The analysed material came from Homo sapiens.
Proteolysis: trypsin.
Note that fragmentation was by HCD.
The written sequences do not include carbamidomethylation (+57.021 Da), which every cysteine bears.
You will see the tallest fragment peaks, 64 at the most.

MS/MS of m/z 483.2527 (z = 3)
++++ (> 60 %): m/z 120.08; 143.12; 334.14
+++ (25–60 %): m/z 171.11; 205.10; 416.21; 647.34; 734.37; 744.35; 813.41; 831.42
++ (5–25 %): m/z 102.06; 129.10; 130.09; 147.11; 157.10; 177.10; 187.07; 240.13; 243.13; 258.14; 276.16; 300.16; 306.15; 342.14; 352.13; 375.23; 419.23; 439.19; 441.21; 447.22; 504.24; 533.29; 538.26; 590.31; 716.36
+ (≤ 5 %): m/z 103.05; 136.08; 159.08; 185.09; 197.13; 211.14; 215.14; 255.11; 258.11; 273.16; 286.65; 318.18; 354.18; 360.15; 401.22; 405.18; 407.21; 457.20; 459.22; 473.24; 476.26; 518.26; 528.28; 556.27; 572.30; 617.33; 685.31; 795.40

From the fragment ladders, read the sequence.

For precursor m/z 483.2527 and charge 3+: neutral mass 1446.736 Da.

The y ions, taken from the C-terminus, build up from water plus a proton (19.018):
y1 147.11: +128.09 = K
y2 276.16: +129.05 = E
y3 375.23: +99.07 = V
y4 476.26: +101.03 = T
y5 533.29: +57.03 = G
y6 590.31: +57.02 = G
y7 647.34: +57.03 = G
y8 734.37: +87.03 = S
y9 831.42: +97.05 = P
Between the last y ion and the whole peptide (MH+): 616.32 = an unresolved gap

b-ion ladder, read starting at the N-terminus, from a single proton (1.007):
b2 171.11: +170.10 = a gap that could be A + V, or G + L/I
b3 318.18: +147.07 = F
b? 504.24: +186.06 = a gap that could be W, or A + D, or E + G
b? 617.33: +113.09 = L/I

These singly charged ions give only part of the sequence: <gap 170.10>F<gap 186.06>LPSGGGTVEK. Any L could be I.

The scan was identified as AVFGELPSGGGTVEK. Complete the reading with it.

170.10 Da is AV, whose residues add up to 170.106.
186.06 Da is GE, whose residues add up to 186.064.
Total: 1446.735 Da calculated, 1446.736 Da from the precursor.

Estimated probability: 0.99
Assigned peaks: E immonium at 102.06 | F immonium at 120.08 | y1-18 at 129.10 | y1-17 at 130.09 | a2 at 143.12 | y1 at 147.11 | internal PS-28 at 157.10 | internal GT at 159.08 | b2 at 171.11 | internal FG-28 at 177.10 | internal PS at 185.09 | internal GE at 187.07 | internal FG at 205.10 | internal LP at 211.14 | internal EL-28 at 215.14 | internal EL at 243.13 | y2-18 at 258.14 | y2 at 276.16 | y6-18^2 at 286.65 | internal GEL at 300.16 | b3 at 318.18 | internal FGE at 334.14 | y3 at 375.23 | y9-18^2 at 407.21 | y9^2 at 416.21 | internal FGEL at 447.22 | internal PSGGGT at 457.20 | y4 at 476.26 | b5 at 504.24 | y11-18^2 at 528.28 | y5 at 533.29 | y6-18 at 572.30 | y6 at 590.31 | b6 at 617.33 | y7 at 647.34 | y8-18 at 716.36 | y8 at 734.37 | y9-18 at 813.41 | y9 at 831.42